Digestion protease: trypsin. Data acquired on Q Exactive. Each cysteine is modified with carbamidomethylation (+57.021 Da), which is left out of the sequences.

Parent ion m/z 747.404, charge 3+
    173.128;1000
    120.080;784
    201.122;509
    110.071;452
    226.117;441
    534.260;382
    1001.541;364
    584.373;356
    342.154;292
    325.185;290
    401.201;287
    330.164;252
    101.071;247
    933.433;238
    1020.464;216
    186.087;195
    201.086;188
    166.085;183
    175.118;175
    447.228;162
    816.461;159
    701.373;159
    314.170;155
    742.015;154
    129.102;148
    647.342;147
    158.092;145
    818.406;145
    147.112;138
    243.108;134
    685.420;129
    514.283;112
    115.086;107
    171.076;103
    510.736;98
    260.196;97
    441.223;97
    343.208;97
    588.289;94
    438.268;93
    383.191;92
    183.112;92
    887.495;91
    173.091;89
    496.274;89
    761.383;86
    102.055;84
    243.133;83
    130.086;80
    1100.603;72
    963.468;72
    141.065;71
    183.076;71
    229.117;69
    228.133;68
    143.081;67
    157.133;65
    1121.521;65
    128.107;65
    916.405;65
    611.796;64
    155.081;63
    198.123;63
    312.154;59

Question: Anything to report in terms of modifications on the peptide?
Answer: None to report.

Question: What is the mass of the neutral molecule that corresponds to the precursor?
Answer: In daltons, 2239.190, from (m/z − 1.00728) × 3.

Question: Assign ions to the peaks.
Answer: {"101.071": "Q immonium", "102.055": "E immonium", "129.102": "y(1)-H2O+", "130.086": "y(1)-NH3+", "147.112": "y(1)+", "173.128": "a(2)+", "183.112": "b(2)-H2O+", "201.122": "b(2)+", "260.196": "y(2)+", "312.154": "b(3)-H2O+", "314.170": "internal-EAI", "325.185": "internal-PQV", "330.164": "b(3)+", "383.191": "b(4)-H2O+", "401.201": "b(4)+", "438.268": "internal-PQVI", "496.274": "b(5)-H2O+", "514.283": "b(5)+", "584.373": "y(5)+", "685.420": "y(6)+", "816.461": "y(7)+", "887.495": "y(8)+", "1001.541": "y(9)+", "1100.603": "y(10)+"}

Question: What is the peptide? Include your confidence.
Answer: TVEAIIEAANQVNAMTPQVIK (prob. 99%)

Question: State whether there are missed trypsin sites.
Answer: No missed sites.

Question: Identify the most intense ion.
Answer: m/z 173.128 is a(2)+: the first 2 residues (TV), charge 1+, minus CO.

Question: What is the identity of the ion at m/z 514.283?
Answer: m/z 514.283 represents b(5)+, namely the first 5 residues (TVEAI), charge 1+.

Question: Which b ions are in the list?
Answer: b2, b3, b4 and b5.